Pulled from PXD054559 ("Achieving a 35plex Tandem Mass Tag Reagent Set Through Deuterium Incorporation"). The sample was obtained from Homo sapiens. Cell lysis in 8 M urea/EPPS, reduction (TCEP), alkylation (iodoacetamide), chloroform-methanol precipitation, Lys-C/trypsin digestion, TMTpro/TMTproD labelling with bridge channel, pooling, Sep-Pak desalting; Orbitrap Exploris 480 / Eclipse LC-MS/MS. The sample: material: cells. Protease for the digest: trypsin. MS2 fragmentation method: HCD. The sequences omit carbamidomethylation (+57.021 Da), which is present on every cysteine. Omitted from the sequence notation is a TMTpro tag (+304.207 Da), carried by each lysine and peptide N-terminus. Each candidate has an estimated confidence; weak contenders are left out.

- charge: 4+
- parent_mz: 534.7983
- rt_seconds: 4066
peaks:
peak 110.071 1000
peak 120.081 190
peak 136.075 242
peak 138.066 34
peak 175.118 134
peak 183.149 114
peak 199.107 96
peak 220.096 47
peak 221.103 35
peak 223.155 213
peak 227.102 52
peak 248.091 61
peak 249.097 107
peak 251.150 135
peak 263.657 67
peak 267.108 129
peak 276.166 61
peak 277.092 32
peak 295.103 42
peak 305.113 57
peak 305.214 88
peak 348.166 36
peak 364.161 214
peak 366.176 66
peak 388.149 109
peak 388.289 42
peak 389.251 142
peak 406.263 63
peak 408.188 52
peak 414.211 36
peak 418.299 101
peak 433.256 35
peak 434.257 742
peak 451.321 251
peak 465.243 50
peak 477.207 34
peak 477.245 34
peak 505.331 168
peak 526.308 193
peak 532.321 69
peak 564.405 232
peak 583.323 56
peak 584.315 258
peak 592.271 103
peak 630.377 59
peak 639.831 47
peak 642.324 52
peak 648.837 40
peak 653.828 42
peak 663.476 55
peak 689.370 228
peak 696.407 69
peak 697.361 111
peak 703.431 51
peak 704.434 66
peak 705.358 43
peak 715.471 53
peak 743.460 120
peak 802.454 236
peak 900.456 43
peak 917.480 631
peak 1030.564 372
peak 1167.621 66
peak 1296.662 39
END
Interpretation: EVPIPEHIDIYHLTR
Posterior probability: 0.99
Elemental formula: C92[13C]7H155N23[15N]2O27
Monoisotopic mass: 2135.1700 Da
Precursor mass error: -2.8 ppm
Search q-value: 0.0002
From protein: ATP-binding cassette sub-family F member 2 (ABCF2, Q9UG63)
Location: 135-149
Neutral mass: 2135.164 Da
Order taken from the database: V2-P3
Fragment matches:
  175.118 y1
  276.166 y2
  389.251 y3
  526.308 y4
  263.657 y4^2
  689.370 y5
  802.454 y6
  917.480 y7
  1030.564 y8
  1167.621 y9
  584.315 y9^2
  1296.662 y10
  648.837 y10^2
  697.361 y11^2
  465.243 y11^3
  434.257 b1
  630.377 b3
  743.460 b4
  900.456 y7-NH3
  639.831 y10-H2O^2
  406.263 a1
  505.331 a2
  199.107 internal PE-CO
  223.155 internal HI-CO
  227.102 internal PE
  249.097 internal EH-H2O
  251.150 internal HI
  267.108 internal EH
  364.161 internal PEH
  366.176 internal HID
  414.211 internal IYH
  477.245 internal IPEH
  592.271 internal PEHID
  705.358 internal PEHIDI
  110.071 immonium H
  136.075 immonium Y
  305.214 intact tag